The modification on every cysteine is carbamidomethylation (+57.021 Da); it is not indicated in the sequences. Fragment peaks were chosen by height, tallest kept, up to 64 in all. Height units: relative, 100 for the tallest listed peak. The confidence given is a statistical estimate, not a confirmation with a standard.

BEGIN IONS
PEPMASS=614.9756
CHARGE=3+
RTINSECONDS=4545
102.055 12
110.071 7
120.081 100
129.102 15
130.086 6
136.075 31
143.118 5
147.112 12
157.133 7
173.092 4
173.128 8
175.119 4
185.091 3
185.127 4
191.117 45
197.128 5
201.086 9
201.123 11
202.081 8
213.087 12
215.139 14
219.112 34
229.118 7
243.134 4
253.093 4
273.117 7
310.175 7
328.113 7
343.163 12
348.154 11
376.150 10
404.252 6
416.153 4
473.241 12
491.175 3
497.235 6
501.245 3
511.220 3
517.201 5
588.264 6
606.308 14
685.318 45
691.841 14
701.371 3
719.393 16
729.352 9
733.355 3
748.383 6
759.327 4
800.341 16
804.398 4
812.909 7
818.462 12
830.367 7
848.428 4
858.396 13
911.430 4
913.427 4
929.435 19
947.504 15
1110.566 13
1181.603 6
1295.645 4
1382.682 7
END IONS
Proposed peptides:
  FAEISNAYEVLSDKEK (0.99)
Modifications: none
Monoisotopic mass: 1841.9047 Da
Intensity explained: 62%
Backbone bonds with an ion: 13 of 15
Order not shown by the fragments: S12-D13, K14-E15
Assignments: E immonium = 102.055, F immonium = 120.081, y1-H2O = 129.102, y1-NH3 = 130.086, Y immonium = 136.075, y1 = 147.112, internal AE-CO = 173.092, a2 = 191.117, internal AE = 201.086, internal SN = 202.081, internal EI-CO = 215.139, b2 = 219.112, internal EV = 229.118, internal EI = 243.134, internal SNA = 273.117, b3 = 348.154, y3 = 404.252, y5 = 606.308, y12²⁺ = 691.841, y6 = 719.393, b7 = 733.355, y13²⁺ = 748.383, y14-NH3²⁺ = 804.398, y14²⁺ = 812.909, y7 = 818.462, y15²⁺ = 848.428, y8 = 947.504, y9 = 1110.566, y10 = 1181.603, y11 = 1295.645, y12 = 1382.682
Likely also present: VTYHDIEAIDPDYYK/3 at m/z 614.62, with b2 = 201.123, y2 = 310.175, y3 = 473.241, b4 = 501.245, y4 = 588.264, y5 = 685.318, b6 = 729.352, y6 = 800.341, b7 = 858.396, y7 = 913.427, b8 = 929.435

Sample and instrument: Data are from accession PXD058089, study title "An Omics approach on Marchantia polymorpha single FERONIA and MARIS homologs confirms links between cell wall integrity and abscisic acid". The origin of the sample is Marchantia polymorpha. The sample: run type: fraction series; material: thallus with rhizoids; pooled conditions: Tak-1, Tak-2, Mpfer-1, Mpmri-1; extract: strong cation exchange fractionation; fraction: SCX fraction 7. Proteolysis: trypsin. Peptides were fragmented with HCD and the spectra were recorded on Q Exactive Plus.